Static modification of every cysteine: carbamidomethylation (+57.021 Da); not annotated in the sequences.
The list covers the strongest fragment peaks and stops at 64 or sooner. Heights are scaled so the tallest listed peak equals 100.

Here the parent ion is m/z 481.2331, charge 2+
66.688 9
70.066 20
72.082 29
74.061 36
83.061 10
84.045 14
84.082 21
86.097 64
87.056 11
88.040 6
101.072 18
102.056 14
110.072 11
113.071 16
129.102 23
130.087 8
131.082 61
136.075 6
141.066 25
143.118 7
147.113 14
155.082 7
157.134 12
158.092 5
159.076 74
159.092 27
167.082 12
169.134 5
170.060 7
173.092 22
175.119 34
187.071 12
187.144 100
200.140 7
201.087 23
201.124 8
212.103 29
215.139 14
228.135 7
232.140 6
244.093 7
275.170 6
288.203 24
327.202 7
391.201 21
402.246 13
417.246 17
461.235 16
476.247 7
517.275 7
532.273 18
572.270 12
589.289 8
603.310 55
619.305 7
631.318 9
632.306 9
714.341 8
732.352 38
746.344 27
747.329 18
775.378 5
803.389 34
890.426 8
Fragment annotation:
  175.119 y(1) +R
  288.203 y(2) +L
  417.246 y(3) +E
  532.273 y(4) +D
  603.310 y(5) +A
  732.352 y(6) +E
  803.389 y(7) +A
  890.426 y(8) +S
  159.076 b(2) +AS
  158.092 y(1)-NH3
  714.341 y(6)-H2O
  141.066 b(2)-H2O
  212.103 b(3)-H2O
  131.082 a(2)
  173.092 int(AE-CO)
  187.071 int(AD)
  201.087 int(AE)
  84.045 imm. E-H2O
  86.097 imm. L/I
  88.040 imm. D
  102.056 imm. E
Ranked matches:
1. ASAEADELR	99%
Modifications: none
Calculated mass: 960.4512 Da
Intensity explained: 48%
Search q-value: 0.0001
Organism: Myxococcus xanthus
Residues whose order the peaks leave open: none

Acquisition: The material is from Myxococcus xanthus DK 1622. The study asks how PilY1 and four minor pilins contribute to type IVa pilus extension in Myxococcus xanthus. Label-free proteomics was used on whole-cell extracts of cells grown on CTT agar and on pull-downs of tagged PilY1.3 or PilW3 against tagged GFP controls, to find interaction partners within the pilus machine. Recorded for this sample: strain: DK1622 derivative. Enzyme used for proteolysis: trypsin. Acquired on Q Exactive.